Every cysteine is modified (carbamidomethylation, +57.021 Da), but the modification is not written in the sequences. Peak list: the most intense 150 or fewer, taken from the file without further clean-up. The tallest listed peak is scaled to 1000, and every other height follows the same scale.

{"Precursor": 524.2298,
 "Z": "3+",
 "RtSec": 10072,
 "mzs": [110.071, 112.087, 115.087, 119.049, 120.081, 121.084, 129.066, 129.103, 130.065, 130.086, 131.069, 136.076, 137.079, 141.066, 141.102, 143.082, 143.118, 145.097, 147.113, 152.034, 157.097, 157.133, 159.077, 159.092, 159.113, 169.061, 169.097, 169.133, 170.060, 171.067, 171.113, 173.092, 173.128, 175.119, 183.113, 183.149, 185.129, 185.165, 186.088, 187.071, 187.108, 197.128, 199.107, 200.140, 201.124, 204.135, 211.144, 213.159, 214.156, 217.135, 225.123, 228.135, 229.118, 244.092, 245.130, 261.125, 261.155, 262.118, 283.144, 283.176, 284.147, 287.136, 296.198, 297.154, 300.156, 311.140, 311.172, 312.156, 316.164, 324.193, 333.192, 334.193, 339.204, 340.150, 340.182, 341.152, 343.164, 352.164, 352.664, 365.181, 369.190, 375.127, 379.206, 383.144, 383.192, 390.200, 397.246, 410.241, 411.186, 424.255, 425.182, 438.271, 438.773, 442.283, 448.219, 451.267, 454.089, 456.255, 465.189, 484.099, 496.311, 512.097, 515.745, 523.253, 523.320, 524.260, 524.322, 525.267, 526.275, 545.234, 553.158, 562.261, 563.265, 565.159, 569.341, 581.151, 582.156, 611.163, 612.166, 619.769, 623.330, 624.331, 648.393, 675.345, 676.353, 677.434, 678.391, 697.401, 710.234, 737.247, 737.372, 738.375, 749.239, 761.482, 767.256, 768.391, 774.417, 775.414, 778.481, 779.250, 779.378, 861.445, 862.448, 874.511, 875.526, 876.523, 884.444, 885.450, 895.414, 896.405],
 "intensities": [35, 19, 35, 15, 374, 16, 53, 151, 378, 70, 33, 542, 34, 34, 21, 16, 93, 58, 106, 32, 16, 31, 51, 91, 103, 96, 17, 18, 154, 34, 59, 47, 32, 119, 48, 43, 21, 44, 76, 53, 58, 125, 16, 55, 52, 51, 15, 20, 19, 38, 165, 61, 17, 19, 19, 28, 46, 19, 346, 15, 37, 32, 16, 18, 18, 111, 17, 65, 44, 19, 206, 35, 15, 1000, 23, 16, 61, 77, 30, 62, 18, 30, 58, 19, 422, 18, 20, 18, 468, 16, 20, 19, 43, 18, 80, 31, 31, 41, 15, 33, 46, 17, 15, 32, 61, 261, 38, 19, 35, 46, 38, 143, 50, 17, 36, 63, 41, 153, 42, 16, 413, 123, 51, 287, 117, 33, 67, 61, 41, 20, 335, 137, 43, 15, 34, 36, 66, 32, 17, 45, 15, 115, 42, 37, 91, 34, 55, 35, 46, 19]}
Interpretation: GQSGEVVSVLNDWK plus an iron(III) ion in place of three protons (+52.911 Da), site not determined (confidence 90%)
Observed mass: 1569.668 Da
Fragment assignments:
129.103,y1-18
130.086,y1-17
147.113,y1
159.092,Imm-W
169.061,b2-17
186.088,b2
316.164,y2-17
333.192,y2
334.193,y2 M+1
448.219,y3
484.099,a5
512.097,b5
545.234,y4-17
562.261,y4
563.265,y4 M+1
611.163,b6
612.166,b6 M+1
675.345,y5
676.353,y5 M+1
710.234,b7
774.417,y6
775.414,y6 M+1
779.250,b8-18
861.445,y7
862.448,y7 M+1

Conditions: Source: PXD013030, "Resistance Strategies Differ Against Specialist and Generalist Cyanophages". Sample details: organism: Synechococcus; treatment: cyanophage infection. Digest: trypsin. Which instrument and fragmentation? Q Exactive and HCD.